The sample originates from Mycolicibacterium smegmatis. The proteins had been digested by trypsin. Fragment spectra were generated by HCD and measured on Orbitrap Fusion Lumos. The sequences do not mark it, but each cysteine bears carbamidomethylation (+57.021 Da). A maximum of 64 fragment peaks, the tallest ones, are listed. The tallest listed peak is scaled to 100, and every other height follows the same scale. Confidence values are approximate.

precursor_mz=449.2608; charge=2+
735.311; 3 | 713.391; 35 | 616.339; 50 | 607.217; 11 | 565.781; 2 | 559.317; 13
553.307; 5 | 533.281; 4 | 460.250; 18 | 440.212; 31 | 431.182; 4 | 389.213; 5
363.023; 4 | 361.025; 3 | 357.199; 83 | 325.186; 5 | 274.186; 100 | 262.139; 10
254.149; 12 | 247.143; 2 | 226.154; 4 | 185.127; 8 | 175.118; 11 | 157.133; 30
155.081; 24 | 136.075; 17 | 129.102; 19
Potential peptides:
* ALPGVADVR - near certain, 99%
Modified residues: none
Formula: C39H68N12O12
Error: -1.0 ppm
Cleavages seen: 7 of 8
Protein match: Adenosylmethionine-8-amino-7-oxononanoate aminotransferase (bioA, I7FDI4)
Precursor neutral mass: 896.507 Da
Residues the ladder does not order: A1-L2
Interpreted peaks:
m/z 155.08: int(PG)
m/z 157.13: a2
m/z 175.12: y1
m/z 185.13: b2
m/z 254.15: int(PGV)
m/z 274.19: y2
m/z 325.19: int(PGVA)
m/z 357.20: y7(2+)
m/z 389.21: y3
m/z 440.21: int(PGVAD)
m/z 460.25: y4
m/z 559.32: y5
m/z 616.34: y6
m/z 713.39: y7